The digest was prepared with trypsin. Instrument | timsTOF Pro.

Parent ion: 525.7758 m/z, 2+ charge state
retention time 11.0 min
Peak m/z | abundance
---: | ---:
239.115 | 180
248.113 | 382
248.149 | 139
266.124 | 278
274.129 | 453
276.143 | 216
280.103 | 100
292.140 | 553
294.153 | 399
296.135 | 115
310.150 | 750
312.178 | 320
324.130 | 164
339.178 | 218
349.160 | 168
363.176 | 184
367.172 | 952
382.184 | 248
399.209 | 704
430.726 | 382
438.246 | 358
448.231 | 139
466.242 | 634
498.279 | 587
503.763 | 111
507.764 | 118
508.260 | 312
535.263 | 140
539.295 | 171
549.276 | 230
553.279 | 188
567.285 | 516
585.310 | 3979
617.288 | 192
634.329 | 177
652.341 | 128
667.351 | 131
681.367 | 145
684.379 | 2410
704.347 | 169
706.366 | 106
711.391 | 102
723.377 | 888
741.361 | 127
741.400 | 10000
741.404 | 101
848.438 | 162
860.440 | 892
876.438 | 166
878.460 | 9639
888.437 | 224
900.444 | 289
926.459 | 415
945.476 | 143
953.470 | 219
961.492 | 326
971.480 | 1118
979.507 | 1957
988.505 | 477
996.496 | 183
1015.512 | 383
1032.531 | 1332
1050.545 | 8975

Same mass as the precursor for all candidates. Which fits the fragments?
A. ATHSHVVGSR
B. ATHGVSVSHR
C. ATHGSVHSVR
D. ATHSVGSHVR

Choice B (ATHGVSVSHR). Matched b and y ions by option: 5 for A, 13 for B, 9 for C and 7 for D.

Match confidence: 99%
Annotated peaks: [(239.115, "internal TH"), (292.140, "b3-H2O"), (296.135, "internal THG"), (310.150, "b3"), (312.178, "y2"), (339.178, "a4"), (349.160, "b4-H2O"), (367.172, "b4"), (382.184, "y3-NH3"), (399.209, "y3"), (430.726, "y8-H2O²⁺"), (438.246, "a5"), (448.231, "b5-H2O"), (466.242, "b5"), (498.279, "y4"), (535.263, "b6-H2O"), (585.310, "y5"), (634.329, "b7-H2O"), (652.341, "b7"), (667.351, "y6-NH3"), (684.379, "y6"), (741.400, "y7"), (848.438, "a9"), (860.440, "y8-H2O"), (876.438, "b9"), (878.460, "y8"), (961.492, "y9-H2O"), (979.507, "y9"), (1050.545, "precursor")]